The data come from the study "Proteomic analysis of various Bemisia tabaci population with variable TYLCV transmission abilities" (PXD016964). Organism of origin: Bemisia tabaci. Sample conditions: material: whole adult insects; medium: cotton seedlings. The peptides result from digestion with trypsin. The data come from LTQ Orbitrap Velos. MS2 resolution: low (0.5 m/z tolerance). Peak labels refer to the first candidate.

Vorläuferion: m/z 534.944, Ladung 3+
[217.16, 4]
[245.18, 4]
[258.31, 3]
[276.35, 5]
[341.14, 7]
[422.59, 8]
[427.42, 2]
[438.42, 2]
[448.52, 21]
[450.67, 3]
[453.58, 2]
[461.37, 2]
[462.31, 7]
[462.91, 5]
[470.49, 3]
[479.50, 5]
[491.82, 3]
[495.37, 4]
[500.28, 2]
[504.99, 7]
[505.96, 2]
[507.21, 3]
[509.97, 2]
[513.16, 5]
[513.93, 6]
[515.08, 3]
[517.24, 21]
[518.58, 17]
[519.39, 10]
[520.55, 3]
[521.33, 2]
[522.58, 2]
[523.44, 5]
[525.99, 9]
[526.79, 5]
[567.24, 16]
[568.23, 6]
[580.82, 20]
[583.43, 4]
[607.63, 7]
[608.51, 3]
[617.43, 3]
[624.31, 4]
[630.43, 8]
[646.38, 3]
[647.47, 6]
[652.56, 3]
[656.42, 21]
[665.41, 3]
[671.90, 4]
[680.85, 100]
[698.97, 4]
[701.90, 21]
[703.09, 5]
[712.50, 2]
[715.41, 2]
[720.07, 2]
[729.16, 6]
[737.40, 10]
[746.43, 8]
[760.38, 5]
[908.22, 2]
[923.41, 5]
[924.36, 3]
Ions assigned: {"517.24": "b4", "518.58": "b9 2+", "567.24": "y4", "568.23": "y4 iso1", "646.38": "b5", "760.38": "b7", "923.41": "b8", "924.36": "b8 iso1"}
Suggested sequence: KQLFEGGYLEQYK
Reliability: 99%
Runners-up: none close
Mods: none | Elemental formula: C75H111N17O22 | Calculated mass: 1601.8090 Da | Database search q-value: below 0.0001 | Source protein: Troponin T (BEMITA_LOCUS5812, A0A9P0A8Z1) | Location: 254-266 | Species: Bemisia tabaci | Measured neutral mass: 1601.810 Da